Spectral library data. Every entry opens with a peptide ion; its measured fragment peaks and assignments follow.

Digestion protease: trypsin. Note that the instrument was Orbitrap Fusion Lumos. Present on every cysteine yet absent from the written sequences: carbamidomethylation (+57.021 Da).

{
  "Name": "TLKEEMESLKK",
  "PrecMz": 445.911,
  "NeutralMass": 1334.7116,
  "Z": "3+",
  "ions": [[101.07, 4], [102.05, 10, "E immonium"], [104.05, 17, "M immonium"], [110.07, 5], [120.08, 33], [129.10, 100, "y1-H2O"], [130.09, 12, "y1-NH3"], [136.08, 4], [143.12, 3], [147.11, 20, "y1"], [173.13, 4], [175.12, 4], [178.19, 3], [187.14, 62, "a2"], [191.12, 49], [195.11, 3], [201.12, 8], [203.12, 3], [204.13, 3], [215.14, 8, "b2"], [219.11, 16], [229.12, 3], [238.16, 7, "y4++"], [240.13, 6], [242.19, 9], [251.12, 4], [257.20, 4, "y2-H2O"], [275.21, 21, "y2"], [286.12, 4], [293.68, 4, "y5-H2O++"], [307.18, 3], [328.68, 4], [337.21, 3], [339.24, 5], [371.21, 7], [387.19, 5, "int KEE"], [388.29, 7, "y3"], [396.26, 3], [399.21, 4], [410.74, 7], [475.32, 23, "y4"], [485.35, 7], [488.24, 4, "y8-H2O++"], [527.30, 4], [542.36, 32], [552.79, 3, "y9-NH3++"], [553.30, 3], [583.31, 3, "b5-H2O"], [586.36, 4, "y5-H2O"], [601.32, 17, "b5"], [604.37, 21, "y5"], [662.35, 6], [673.41, 53], [676.35, 3], [732.37, 3, "b6"], [735.40, 4, "y6"], [777.38, 6], [820.48, 4], [847.39, 4], [864.45, 7, "y7"], [975.48, 4, "y8-H2O"], [976.50, 4], [993.49, 20, "y8"], [1121.58, 24, "y9"]]
}
Assignment confidence: firm

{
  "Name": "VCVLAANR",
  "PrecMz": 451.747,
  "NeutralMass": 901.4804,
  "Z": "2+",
  "ions": [[110.07, 2], [117.10, 22], [120.08, 2], [129.10, 3], [133.04, 5, "C(cam) immonium"], [141.10, 1], [143.12, 7], [158.09, 3, "y1-NH3"], [169.10, 4], [175.10, 1], [175.12, 11, "y1"], [178.19, 1], [185.13, 2, "int LA"], [185.16, 2, "int VL-CO"], [186.09, 1, "int AN"], [187.09, 1], [199.11, 2], [207.97, 1], [213.16, 2, "int VL"], [215.08, 2], [226.05, 2], [232.11, 33, "a2"], [243.08, 12], [255.11, 2], [260.11, 51, "b2"], [268.17, 9], [272.14, 7, "y2-NH3"], [284.20, 3, "int VLA"], [289.16, 2, "y2"], [326.15, 2], [327.20, 1], [343.17, 4, "y3-NH3"], [359.17, 7, "b3"], [360.20, 12, "y3"], [373.19, 3, "int CVL"], [387.16, 1], [393.21, 1], [393.71, 2], [397.18, 2], [405.17, 13], [414.21, 4, "y4-NH3"], [431.17, 2], [431.23, 38, "y4"], [527.29, 5, "y5-NH3"], [544.32, 85, "y5"], [625.38, 1], [626.37, 3, "y6-NH3"], [643.39, 100, "y6"], [786.39, 2, "y7-NH3"], [803.42, 29, "y7"]]
}
Assignment confidence: firm

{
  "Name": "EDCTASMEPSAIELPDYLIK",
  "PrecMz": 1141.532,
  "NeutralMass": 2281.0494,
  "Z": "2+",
  "ions": [[133.04, 8, "C(cam) immonium"], [147.11, 7, "y1"], [153.07, 4], [171.08, 4], [213.09, 9, "int PD"], [227.07, 6, "b2-H2O"], [238.12, 5, "int PSA-H2O"], [245.08, 6, "b2"], [256.13, 10, "int PSA"], [260.20, 7, "y2"], [261.09, 4, "int ME"], [262.08, 6, "int CT"], [268.09, 6], [277.15, 4, "int YL"], [296.09, 5], [314.10, 6], [314.17, 4, "int AIE"], [315.11, 11, "int CTA-H2O"], [333.12, 7, "int CTA"], [341.22, 7], [359.10, 6], [367.16, 10], [369.21, 9, "int PSAI"], [373.28, 6, "y3"], [376.15, 22, "int PDY"], [379.12, 25], [387.09, 11, "b3-H2O"], [397.13, 22], [405.11, 9, "b3"], [415.14, 4], [430.14, 10], [445.14, 6], [461.24, 18], [470.13, 8], [480.24, 13], [488.14, 10, "b4-H2O"], [489.23, 35, "int LPDY"], [498.26, 21, "int PSAIE"], [536.34, 19, "y4"], [541.17, 9], [559.18, 7, "b5-H2O"], [574.32, 5], [577.19, 4, "b5"], [583.35, 4], [602.32, 16, "int PDYLI"], [611.34, 22, "int PSAIEL"], [627.29, 4], [628.20, 12], [646.22, 6, "b6-H2O"], [732.36, 4], [740.38, 4], [748.42, 100, "y6"], [750.44, 5], [844.46, 4], [861.50, 27, "y7"], [958.48, 4], [986.49, 6], [990.54, 20, "y8"], [1099.56, 9], [1103.62, 9, "y9"], [1174.66, 4, "y10"], [1261.70, 4, "y11"], [1358.75, 69, "y12"], [1487.78, 6, "y13"]]
}
Assignment confidence: firm

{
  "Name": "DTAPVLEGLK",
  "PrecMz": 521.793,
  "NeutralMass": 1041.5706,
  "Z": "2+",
  "ions": [[101.07, 7], [110.07, 4], [120.08, 7], [129.10, 4, "y1-H2O"], [136.08, 21], [144.07, 6], [147.11, 5, "y1"], [169.13, 7], [173.13, 2], [175.12, 3], [189.09, 12, "a2"], [193.10, 38], [197.13, 5], [199.07, 38, "b2-H2O"], [199.11, 3], [200.14, 8], [217.08, 9, "b2"], [221.09, 11], [227.10, 6], [228.13, 7], [240.13, 6], [242.11, 3], [242.15, 3], [244.13, 3], [270.11, 15, "b3-H2O"], [275.17, 3], [294.18, 17], [310.21, 4, "int PVL"], [317.22, 6, "y3"], [355.16, 6], [365.23, 2], [375.20, 6], [376.15, 8], [393.22, 3], [439.26, 3, "int PVLE"], [446.26, 5, "y4"], [469.25, 3], [475.22, 3], [485.26, 4], [489.23, 3], [494.27, 3], [504.28, 6], [558.25, 3], [559.34, 18, "y5"], [581.37, 3], [588.31, 3], [609.36, 3, "int PVLEGL"], [625.34, 12], [658.41, 12, "y6"], [671.34, 6], [689.35, 5], [755.46, 100, "y7"], [762.40, 15], [772.39, 5], [775.44, 4], [826.49, 3], [826.50, 16, "y8"], [841.45, 3], [859.46, 63], [970.49, 13], [987.51, 7], [1226.64, 3], [1244.65, 8], [1343.72, 3]]
}
Assignment confidence: firm